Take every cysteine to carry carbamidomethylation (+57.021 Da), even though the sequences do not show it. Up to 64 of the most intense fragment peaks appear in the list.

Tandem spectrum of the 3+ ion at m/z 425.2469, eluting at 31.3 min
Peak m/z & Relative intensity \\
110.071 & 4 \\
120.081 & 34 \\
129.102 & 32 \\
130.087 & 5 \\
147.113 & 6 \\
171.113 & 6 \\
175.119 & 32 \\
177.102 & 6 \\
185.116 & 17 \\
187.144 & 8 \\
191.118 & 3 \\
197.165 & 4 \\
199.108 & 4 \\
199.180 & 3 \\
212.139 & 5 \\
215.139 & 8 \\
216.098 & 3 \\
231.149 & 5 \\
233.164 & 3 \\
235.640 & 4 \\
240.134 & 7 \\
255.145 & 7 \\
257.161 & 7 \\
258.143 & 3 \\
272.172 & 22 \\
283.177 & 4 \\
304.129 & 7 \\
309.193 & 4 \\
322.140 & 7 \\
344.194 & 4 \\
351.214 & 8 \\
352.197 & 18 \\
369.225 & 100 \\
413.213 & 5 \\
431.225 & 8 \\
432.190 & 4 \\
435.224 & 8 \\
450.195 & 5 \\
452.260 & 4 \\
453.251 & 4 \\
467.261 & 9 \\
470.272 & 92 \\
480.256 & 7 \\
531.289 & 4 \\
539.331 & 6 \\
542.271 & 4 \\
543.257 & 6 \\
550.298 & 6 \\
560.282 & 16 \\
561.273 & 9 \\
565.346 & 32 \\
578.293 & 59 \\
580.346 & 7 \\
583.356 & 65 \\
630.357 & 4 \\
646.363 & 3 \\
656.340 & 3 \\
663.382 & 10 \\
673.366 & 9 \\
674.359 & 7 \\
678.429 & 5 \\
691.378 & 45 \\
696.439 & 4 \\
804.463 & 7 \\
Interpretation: KQSSFILTPPR 0.99
Modifications: none; Elemental formula: C58H96N16O16; Precursor mass error: -0.1 ppm; Matched intensity: 81%; Bonds covered: 9 of 10; Order not shown by the fragments: K1-Q2
Assigned peaks:
b(2)-H2O++: 120.081
internal TP-CO: 171.113
y(1): 175.119
y(3)++: 185.116
internal LT-CO: 187.144
internal TP: 199.108
internal LT: 215.139
internal QS: 216.098
y(4)++: 235.640
b(2)-NH3: 240.134
y(2)-NH3: 255.145
b(2): 257.161
y(2): 272.172
y(5)-H2O++: 283.177
internal SSF-H2O: 304.129
internal SSF: 322.140
b(3): 344.194
y(3)-H2O: 351.214
y(3)-NH3: 352.197
y(3): 369.225
b(4)-H2O: 413.213
b(4): 431.225
internal SSFI: 435.224
internal QSSF: 450.195
y(4)-H2O: 452.260
y(4): 470.272
a(5): 550.298
b(5)-H2O: 560.282
y(5)-H2O: 565.346
b(5): 578.293
y(5): 583.356
a(6): 663.382
b(6)-H2O: 673.366
y(6)-H2O: 678.429
b(6): 691.378
y(6): 696.439
b(7): 804.463

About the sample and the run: Fragmentation technique: HCD. The sample consists of synthetic peptides.